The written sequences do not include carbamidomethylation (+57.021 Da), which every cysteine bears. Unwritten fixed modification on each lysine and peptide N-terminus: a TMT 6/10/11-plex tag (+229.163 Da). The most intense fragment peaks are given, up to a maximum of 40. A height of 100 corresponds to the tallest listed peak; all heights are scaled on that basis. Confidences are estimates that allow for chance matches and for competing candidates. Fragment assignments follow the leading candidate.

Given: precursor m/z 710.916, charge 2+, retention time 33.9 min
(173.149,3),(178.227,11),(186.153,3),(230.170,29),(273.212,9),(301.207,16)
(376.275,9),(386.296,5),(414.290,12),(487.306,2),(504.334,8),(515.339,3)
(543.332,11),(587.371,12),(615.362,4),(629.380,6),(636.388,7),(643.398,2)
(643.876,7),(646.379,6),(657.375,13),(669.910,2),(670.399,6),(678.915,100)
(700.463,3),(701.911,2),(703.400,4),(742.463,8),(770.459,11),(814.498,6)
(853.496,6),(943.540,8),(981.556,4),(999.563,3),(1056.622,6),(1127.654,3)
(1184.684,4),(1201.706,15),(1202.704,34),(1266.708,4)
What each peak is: 376.275 (y1); 504.334 (y2); 301.207 (b1); 414.290 (b2); 543.332 (b3); 657.375 (b4); 770.459 (b5); 487.306 (y2-17); 587.371 (y3-64); 814.498 (y5-64); 943.540 (y6-64); 1056.622 (y7-64); 853.496 (b6-64); 981.556 (b7-64); 273.212 (a1); 386.296 (a2); 515.339 (a3); 629.380 (a4); 742.463 (a5); 678.915 (p-64(2+)); 701.911 (p-18(2+)); 230.170 (tag ion)
Proposed sequence: AIENLM[Oxidation]QK
P(correct): 99%
Modifications: oxidation on M6
Calculated monoisotopic mass: 1419.8161 Da
Intensity explained: 70%
Precursor neutral mass: 1419.817 Da
Order taken from the database: none

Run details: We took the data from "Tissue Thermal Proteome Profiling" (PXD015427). Species of origin: Rattus norvegicus. For digestion, trypsin was used. Spectra were acquired by HCD fragmentation; the instrument was Q Exactive.